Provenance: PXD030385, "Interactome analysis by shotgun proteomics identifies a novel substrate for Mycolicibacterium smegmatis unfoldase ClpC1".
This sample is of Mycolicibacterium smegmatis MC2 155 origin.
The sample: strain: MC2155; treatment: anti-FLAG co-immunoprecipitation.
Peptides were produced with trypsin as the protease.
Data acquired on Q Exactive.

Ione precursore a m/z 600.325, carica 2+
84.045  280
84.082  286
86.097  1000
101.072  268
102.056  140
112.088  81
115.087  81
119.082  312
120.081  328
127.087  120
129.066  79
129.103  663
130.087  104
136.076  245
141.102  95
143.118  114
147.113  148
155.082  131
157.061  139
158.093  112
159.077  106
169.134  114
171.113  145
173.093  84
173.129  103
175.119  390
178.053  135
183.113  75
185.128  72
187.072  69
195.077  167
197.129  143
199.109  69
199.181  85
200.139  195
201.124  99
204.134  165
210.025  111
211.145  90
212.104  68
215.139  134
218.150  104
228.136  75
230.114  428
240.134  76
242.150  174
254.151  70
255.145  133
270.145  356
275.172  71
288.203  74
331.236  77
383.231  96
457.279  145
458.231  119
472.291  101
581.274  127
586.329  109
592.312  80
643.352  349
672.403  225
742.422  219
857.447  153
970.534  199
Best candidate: TQLDVGPVTNR
Confidence: near certain
Lower-ranked matches: none close
Mods: none; Calculated mass: 1198.6306 Da; Matched intensity: 34%; Cleavages seen: 6 of 10; Observed mass: 1198.635 Da; Residues the ladder does not order: T1-Q2, P7-N10
Annotated peaks:
84.045 imm. Q-NH3
86.097 imm. L/I
101.072 imm. Q
112.088 imm. R-NH3
158.093 y1-NH3
175.119 y1
212.104 b2-H2O
230.114 b2
254.151 VGP internal
586.329 y5
643.352 y6
742.422 y7
857.447 y8
970.534 y9